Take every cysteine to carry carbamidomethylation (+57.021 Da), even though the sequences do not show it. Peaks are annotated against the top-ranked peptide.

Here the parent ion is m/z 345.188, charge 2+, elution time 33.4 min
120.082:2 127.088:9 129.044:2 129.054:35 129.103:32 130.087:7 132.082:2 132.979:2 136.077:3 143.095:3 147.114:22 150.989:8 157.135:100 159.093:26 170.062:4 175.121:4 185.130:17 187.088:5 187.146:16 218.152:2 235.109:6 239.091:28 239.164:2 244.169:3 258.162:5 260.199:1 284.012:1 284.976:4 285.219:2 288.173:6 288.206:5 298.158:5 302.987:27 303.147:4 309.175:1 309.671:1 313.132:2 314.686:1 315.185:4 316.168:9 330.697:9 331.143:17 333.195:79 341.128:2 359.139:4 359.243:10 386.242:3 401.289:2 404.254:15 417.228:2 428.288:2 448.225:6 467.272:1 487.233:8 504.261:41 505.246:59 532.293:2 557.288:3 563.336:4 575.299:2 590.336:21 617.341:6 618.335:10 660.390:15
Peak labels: 147.11 = y(1), 333.20 = y(2), 448.23 = y(3), 505.25 = y(4), 618.34 = y(5), 309.67 = y(5) 2+, 185.13 = b(2), 129.10 = y(1)-H2O, 130.09 = y(1)-NH3, 315.19 = y(2)-H2O, 316.17 = y(2)-NH3, 487.23 = y(4)-H2O, 157.14 = a(2), 359.14 = internal GN[+0.9840]W, 159.09 = Imm-W
Candidates, best first:
#1 ALGN[+0.9840]WK, very strong
Mods: deamidation on N4 | Matched intensity: 52% | Cleavages seen: 5 of 5 | Source protein: DNA repair protein complementing XP-C cells (XPC, Q01831) | Location: 844-849 | Neutral mass: 688.361 Da | Residues the ladder does not order: none

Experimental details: The sample is from Homo sapiens. Proteolytic enzyme: trypsin. Ion dissociation was performed by HCD.